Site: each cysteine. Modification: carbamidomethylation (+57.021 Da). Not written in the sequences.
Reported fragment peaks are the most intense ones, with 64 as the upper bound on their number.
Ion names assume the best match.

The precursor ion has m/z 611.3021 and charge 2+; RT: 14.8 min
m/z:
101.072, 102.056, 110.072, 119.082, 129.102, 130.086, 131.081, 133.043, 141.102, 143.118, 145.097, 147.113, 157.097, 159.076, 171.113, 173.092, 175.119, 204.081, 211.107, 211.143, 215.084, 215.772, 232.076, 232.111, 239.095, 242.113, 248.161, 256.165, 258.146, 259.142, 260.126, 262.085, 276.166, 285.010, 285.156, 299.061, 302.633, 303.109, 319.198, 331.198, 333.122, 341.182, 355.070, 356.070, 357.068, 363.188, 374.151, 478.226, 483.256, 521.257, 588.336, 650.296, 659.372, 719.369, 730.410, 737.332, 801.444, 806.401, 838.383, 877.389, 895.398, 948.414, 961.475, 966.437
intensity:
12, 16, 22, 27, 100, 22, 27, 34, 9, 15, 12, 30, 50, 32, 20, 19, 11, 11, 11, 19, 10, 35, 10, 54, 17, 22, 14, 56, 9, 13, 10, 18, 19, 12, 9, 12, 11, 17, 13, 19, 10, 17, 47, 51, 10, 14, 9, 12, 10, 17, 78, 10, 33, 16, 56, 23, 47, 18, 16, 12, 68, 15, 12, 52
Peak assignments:
| m/z | ion |
|---|---|
| 147.113 | y1 +K |
| 363.188 | y3 +SE |
| 521.257 | y5 +SA |
| 650.296 | y6 +E |
| 737.332 | y7 +S |
| 838.383 | y8 +T |
| 895.398 | y9 +G |
| 966.437 | y10 +A |
| 157.097 | b2 +GV |
| 256.165 | b3 +V |
| 130.086 | y1-NH3 |
| 258.146 | y2-H2O |
| 877.389 | y9-H2O |
| 129.102 | a2 |
| 102.056 | Imm-E |
Top candidate: GVVAGTSESASEK - 99%
Elemental formula: C49H84N14O22 | Error: +1.0 ppm | Backbone bonds with an ion: 9 of 12 | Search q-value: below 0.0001 | Organism: Echinococcus multilocularis | Measured neutral mass: 1220.590 Da | Order not fixed by the main ion series: G1-V2, S9-A10, S11-E12

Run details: Organism of origin: Echinococcus multilocularis. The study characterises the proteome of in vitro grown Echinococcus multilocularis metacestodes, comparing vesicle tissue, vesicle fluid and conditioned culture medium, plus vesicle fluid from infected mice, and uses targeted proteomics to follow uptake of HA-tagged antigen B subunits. Experimental condition: material: metacestode vesicle tissue; method: nanoLC C18, Q Exactive, data-dependent label-free. The digesting enzyme was trypsin. MS/MS fragmentation: HCD.